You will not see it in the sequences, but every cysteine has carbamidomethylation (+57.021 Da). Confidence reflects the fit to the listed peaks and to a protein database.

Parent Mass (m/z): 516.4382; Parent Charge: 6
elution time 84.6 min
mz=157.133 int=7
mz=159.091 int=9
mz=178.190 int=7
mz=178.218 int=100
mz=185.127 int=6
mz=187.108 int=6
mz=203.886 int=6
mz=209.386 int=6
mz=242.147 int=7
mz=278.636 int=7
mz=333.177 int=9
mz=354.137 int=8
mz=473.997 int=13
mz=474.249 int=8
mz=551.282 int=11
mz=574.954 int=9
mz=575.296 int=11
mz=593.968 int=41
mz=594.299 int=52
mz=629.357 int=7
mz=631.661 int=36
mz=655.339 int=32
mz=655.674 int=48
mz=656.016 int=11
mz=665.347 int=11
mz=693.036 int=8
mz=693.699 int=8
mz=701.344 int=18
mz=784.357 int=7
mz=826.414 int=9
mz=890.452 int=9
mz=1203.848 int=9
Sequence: GAVWLNVNYLALGALHHYGHLEGPHQAR
Conf.: strong
Modified residues: none; Mass error: +0.3 ppm; Explained intensity: 56%; Cleavages seen: 9 of 27; Order taken from the database: G1-Y9, L15-H16, H17-Y18, G19-E22, G23-R28
Peak labels: 159.091: imm. W, 333.177: y6^2, 551.282: y10^2, 574.954: y15^3, 593.968: y16^3, 594.299: y16^3 M+1, 631.661: y17^3, 655.339: y18^3, 655.674: y18^3 M+1, 665.347: y6, 693.036: y19^3, 701.344: y12^2, 826.414: y14^2, 890.452: y16^2

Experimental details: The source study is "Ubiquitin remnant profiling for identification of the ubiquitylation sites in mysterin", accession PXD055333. The specimen is from Homo sapiens. The sample: strain: HEK293T; material: cells; genotype: mysterin RING finger mutant (H4014N) overexpression; extract: K-ε-GG ubiquitin remnant peptide enrichment. Proteolysis: trypsin. MS instrument: Orbitrap Fusion Lumos | fragmentation: HCD.